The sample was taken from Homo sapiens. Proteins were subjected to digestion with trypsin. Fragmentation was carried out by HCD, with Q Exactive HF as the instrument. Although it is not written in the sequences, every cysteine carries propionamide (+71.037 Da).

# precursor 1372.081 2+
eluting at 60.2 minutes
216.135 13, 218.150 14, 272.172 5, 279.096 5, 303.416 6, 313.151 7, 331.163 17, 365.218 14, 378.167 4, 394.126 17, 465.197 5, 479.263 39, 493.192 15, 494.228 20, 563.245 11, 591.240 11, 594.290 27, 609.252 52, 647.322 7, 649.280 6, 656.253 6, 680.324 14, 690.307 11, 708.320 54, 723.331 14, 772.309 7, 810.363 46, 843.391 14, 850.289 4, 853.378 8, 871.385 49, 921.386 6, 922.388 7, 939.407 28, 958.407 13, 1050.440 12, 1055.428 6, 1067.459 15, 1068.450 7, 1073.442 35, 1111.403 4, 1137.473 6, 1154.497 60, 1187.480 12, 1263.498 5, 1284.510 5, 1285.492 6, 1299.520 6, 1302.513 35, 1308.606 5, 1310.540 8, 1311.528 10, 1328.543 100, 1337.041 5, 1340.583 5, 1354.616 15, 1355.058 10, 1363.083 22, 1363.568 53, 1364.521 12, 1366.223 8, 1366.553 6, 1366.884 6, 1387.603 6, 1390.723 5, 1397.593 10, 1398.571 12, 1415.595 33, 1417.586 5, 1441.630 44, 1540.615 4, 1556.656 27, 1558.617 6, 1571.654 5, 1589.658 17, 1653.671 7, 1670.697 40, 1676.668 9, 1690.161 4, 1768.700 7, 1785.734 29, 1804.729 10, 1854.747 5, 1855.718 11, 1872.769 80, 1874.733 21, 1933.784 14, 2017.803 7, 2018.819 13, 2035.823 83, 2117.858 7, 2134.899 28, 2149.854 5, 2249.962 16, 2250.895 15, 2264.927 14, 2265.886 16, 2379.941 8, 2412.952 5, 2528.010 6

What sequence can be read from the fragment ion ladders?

The precursor ion (m/z 1372.081, charge 2+) has a neutral mass of 2742.147 Da.

We read the y series from the C-terminus, starting from water plus a proton (19.018):
y2 218.150: +199.132 = possibly A + K
y3 365.218: +147.068 = F
y4 479.263: +114.045 = N
y5 594.290: +115.027 = D
y6 723.331: +129.041 = E
y7 810.363: +87.032 = S
y8 939.407: +129.044 = E
y9 1067.459: +128.052 = Q
y10 1154.497: +87.038 = S
y11 1328.543: +174.046 = C(+71.04)
y12 1441.630: +113.087 = L/I
y13 1556.656: +115.026 = D
y14 1670.697: +114.041 = N
y15 1785.734: +115.037 = D
y16 1872.769: +87.035 = S
y17 2035.823: +163.054 = Y
y18 2134.899: +99.076 = V
y? 2528.010: +393.111 = unidentified residues
End of the y ladder to MH+: 215.14 = possibly K + S

b series | from N-terminus | start H+ (1.007):
b2 216.135: +215.128 = possibly K + S
b3 331.163: +115.028 = D
b4 494.228: +163.065 = Y
b5 609.252: +115.024 = D
b6 708.320: +99.068 = V
b7 871.385: +163.065 = Y
b8 958.407: +87.022 = S
b9 1073.442: +115.035 = D
b10 1187.480: +114.038 = N
b11 1302.513: +115.033 = D
b12 1415.595: +113.082 = L/I
b13 1589.658: +174.063 = C(+71.04)
b? 1933.784: +344.126 = unidentified residues
b? 2149.854: +216.070 = possibly D + T, or E + S

What the steps support is [215.128]DYDVYSDNDLCSQESEDNF[199.132]; they leave the rest open. L is written for L/I.

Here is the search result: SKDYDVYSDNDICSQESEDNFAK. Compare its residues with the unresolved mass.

SK accounts for the 215.128 gap (calc. 215.127).
AK accounts for the 199.132 gap (calc. 199.132).
The peptide's calculated mass is 2742.124 Da.

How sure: 99%
Labelled peaks:
  218.150 y2 +AK
  365.218 y3 +F
  479.263 y4 +N
  594.290 y5 +D
  723.331 y6 +E
  810.363 y7 +S
  939.407 y8 +E
  1067.459 y9 +Q
  1154.497 y10 +S
  1328.543 y11 +C
  1441.630 y12 +I
  1556.656 y13 +D
  1670.697 y14 +N
  1785.734 y15 +D
  1872.769 y16 +S
  2035.823 y17 +Y
  2134.899 y18 +V
  2528.010 y21 +DYD
  216.135 b2 +SK
  331.163 b3 +D
  494.228 b4 +Y
  609.252 b5 +D
  708.320 b6 +V
  871.385 b7 +Y
  958.407 b8 +S
  1073.442 b9 +D
  1187.480 b10 +N
  1302.513 b11 +D
  1415.595 b12 +I
  1589.658 b13 +C
  1676.668 b14 +S
  1804.729 b15 +Q
  1933.784 b16 +E
  2149.854 b18 +SE
  1263.498 b21^2 +DNF
  922.388 y8-17
  1050.440 y9-17
  1137.473 y10-17
  1310.540 y11-18
  1311.528 y11-17
  1653.671 y14-17
  1768.700 y15-17
  1854.747 y16-18
  1855.718 y16-17
  2017.803 y17-18
  2117.858 y18-17
  313.151 b3-18
  591.240 b5-18
  690.307 b6-18
  853.378 b7-18
  1055.428 b9-18
  1284.510 b11-18
  1285.492 b11-17
  1397.593 b12-18
  1398.571 b12-17
  680.324 a6
  843.391 a7
  1387.603 a12
  1363.568 prec-17^2
  279.096 internal DY
  378.167 internal YDV
  394.126 internal DYD
  465.197 internal DVYS
  493.192 internal DYDV
  2018.819 y17-18 M+1